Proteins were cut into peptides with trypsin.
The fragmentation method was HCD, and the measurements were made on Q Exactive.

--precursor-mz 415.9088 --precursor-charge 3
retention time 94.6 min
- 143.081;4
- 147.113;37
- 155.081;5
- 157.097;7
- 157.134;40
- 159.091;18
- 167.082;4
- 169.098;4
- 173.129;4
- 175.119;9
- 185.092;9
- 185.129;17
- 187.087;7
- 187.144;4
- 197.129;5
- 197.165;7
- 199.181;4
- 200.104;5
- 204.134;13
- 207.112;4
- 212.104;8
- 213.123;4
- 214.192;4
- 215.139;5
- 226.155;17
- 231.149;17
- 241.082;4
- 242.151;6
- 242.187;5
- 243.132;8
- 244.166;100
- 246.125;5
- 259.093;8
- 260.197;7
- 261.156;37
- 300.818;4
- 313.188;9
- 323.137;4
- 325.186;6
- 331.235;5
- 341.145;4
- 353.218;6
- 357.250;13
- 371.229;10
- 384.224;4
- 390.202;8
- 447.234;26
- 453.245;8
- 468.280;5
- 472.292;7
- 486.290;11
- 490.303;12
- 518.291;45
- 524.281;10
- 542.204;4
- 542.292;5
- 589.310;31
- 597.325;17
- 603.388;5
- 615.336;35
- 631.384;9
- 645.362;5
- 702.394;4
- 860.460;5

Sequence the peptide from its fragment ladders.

The precursor ion at m/z 415.9088 carries charge 3+, so its neutral mass is 1244.705 Da.

For the y series, read from the C-terminus and start from water plus a proton (19.018):
y1 147.113: +128.095 = K
y2 244.166: +97.053 = P
y3 357.250: +113.084 = L/I
y4 486.290: +129.040 = E
y5 615.336: +129.046 = E
Remainder from the last y ion to MH+: 630.38 = an open gap

b series, read from the N-terminus, beginning at a proton (1.007):
b2 242.187: +241.180 = perhaps K + L/I (order unknown)
b3 371.229: +129.042 = E
b4 518.291: +147.062 = F
b5 631.384: +113.093 = L/I

Putting the steps together: {241.180}EFLEELPK. This is not a full sequence. Read L as L or I.

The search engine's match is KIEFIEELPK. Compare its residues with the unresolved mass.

241.180 = KI (calculated 241.179)
Peptide mass: 1244.702 Da (calculated).

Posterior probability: 0.99
Identified fragments: 147.113 (y1) | 214.192 (a2) | 226.155 (y2-H2O) | 242.187 (b2) | 244.166 (y2) | 353.218 (b3-H2O) | 357.250 (y3) | 371.229 (b3) | 390.202 (int IEF) | 468.280 (y4-H2O) | 486.290 (y4) | 490.303 (a4) | 518.291 (b4) | 597.325 (y5-H2O) | 603.388 (a5) | 615.336 (y5) | 631.384 (b5)